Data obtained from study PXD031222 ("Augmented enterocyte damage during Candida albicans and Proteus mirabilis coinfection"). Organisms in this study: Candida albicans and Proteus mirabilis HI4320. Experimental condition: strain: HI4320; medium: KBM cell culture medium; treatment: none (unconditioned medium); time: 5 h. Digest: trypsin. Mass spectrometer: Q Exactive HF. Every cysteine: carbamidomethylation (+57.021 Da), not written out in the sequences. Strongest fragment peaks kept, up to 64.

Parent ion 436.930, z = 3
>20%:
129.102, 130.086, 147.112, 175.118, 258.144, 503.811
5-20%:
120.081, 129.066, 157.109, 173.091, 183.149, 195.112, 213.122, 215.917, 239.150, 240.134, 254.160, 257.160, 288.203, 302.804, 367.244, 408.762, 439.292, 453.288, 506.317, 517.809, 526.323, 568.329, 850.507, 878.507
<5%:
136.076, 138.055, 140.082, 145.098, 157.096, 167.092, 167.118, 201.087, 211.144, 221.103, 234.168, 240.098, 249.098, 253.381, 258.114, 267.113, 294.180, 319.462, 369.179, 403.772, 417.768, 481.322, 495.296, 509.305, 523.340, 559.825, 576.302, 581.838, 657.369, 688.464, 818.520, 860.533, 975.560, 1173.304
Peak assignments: 129.102 y(1)-H2O+, 130.086 y(1)-NH3+, 147.112 y(1)+, 175.118 b(3)-H2O++, 254.160 b(2)+, 257.160 y(2)-H2O+, 258.144 y(2)-NH3+, 367.244 b(3)+, 408.762 b(7)-H2O++, 417.768 b(7)++, 453.288 b(8)++, 506.317 b(4)-NH3+, 517.809 b(9)++, 523.340 b(4)+, 568.329 y(10)-NH3++, 576.302 y(5)+, 581.838 b(10)++
Best hit: RPLRPLTAEQK - 0.99
Mods: none; Molecular formula: C57H101N19O16; Explained intensity: 52%; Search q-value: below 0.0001; From protein: N-acetylneuraminate lyase (PMI2973, B4EZY4); Protein's organism: Proteus mirabilis; Measured neutral mass: 1307.768 Da